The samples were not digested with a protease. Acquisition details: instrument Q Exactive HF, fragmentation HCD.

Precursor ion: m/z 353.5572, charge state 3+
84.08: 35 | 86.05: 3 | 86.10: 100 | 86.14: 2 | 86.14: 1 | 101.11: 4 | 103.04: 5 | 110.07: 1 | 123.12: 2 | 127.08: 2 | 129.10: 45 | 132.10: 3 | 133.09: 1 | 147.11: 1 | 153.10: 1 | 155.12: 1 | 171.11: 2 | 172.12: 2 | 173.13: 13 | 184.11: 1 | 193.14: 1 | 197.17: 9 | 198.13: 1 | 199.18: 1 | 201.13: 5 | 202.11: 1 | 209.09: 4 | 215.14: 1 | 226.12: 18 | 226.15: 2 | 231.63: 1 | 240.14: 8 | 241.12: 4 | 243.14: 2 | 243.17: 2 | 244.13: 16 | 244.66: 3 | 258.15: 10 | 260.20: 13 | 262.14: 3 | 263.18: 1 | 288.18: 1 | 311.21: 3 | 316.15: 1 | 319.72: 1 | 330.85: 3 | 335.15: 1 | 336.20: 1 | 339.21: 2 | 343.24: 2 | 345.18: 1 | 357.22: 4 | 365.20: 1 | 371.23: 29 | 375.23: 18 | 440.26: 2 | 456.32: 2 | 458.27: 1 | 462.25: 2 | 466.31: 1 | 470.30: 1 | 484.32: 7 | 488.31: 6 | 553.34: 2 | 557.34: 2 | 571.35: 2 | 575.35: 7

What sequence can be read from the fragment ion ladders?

Precursor record: m/z 353.5572 | charge 3+ | neutral mass 1057.650 Da.

y series, read from the C-terminus, starting from water plus a proton (19.018):
y1 132.10: +113.08 = L/I
y2 260.20: +128.10 = K
y3 375.23: +115.03 = D
y4 488.31: +113.08 = L/I
y5 575.35: +87.04 = S
Delta mass, final y ion to intact peptide (MH+): 483.31 = an unresolved gap

The b-ion series, read from the N-terminus, with a start of 1.007 (one proton):
b2 258.15: +257.14 = tentatively E + K, or R + T, order unknown
b3 371.23: +113.08 = L/I
b4 484.32: +113.09 = L/I
b5 571.35: +87.03 = S

Reading, N- to C-terminus: {257.14}LLSLDKL (unresolved stretches are given as masses). L is written for L/I.

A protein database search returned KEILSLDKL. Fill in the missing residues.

- KE: calculated 257.138, observed 257.14
Peptide mass: 1057.638 Da (calculated).

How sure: 99%
Labelled peaks: 84.08 = imm(K-NH3), 86.10 = imm(L/I), 101.11 = a1, 132.10 = y1, 173.13 = int. LS-CO, 201.13 = int. LS, 215.14 = int. EI-CO, 240.14 = b2-H2O, 241.12 = b2-NH3, 243.14 = int. EI, 243.17 = y2-NH3, 244.13 = int. DK, 244.66 = y4²⁺, 258.15 = b2, 260.20 = y2, 288.18 = y5²⁺, 316.15 = int. SLD, 343.24 = a3, 357.22 = y3-H2O, 371.23 = b3, 375.23 = y3, 456.32 = a4, 466.31 = b4-H2O, 470.30 = y4-H2O, 484.32 = b4, 488.31 = y4, 553.34 = b5-H2O, 557.34 = y5-H2O, 571.35 = b5, 575.35 = y5